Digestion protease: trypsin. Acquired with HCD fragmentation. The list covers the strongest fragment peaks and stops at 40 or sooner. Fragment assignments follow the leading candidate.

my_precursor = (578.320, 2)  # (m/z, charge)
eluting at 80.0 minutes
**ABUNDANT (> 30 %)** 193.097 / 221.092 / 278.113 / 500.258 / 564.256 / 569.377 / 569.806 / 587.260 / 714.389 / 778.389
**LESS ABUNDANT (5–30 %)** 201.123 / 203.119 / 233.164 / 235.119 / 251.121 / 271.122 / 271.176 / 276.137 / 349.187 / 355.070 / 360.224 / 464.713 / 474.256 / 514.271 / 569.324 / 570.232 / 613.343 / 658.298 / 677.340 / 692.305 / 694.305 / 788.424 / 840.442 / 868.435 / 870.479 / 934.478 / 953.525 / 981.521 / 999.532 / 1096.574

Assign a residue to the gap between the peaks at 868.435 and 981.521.
The match is leucine or isoleucine (L/I): gap 113.086, residue mass 113.084.

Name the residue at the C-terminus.
R, that is, arginine.

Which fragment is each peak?
569.38 (y5); 999.53 (y9); 587.26 (b5); 658.30 (b6 +A); 868.44 (b8 +PI); 981.52 (b9 +I); 271.18 (y2-NH3); 271.12 (b2-NH3); 570.23 (b5-NH3); 840.44 (a8); 953.53 (a9); 569.81 (parent-NH3^2)

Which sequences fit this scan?
RMSPDAPIIR
ID confidence: very high
Likely also present: GYGVTLGNAM(ox)R (2+, m/z 577.79): 221.09 (b2); 278.11 (b3); 564.26 (y5); 677.34 (y6); 778.39 (y7); 934.48 (y9)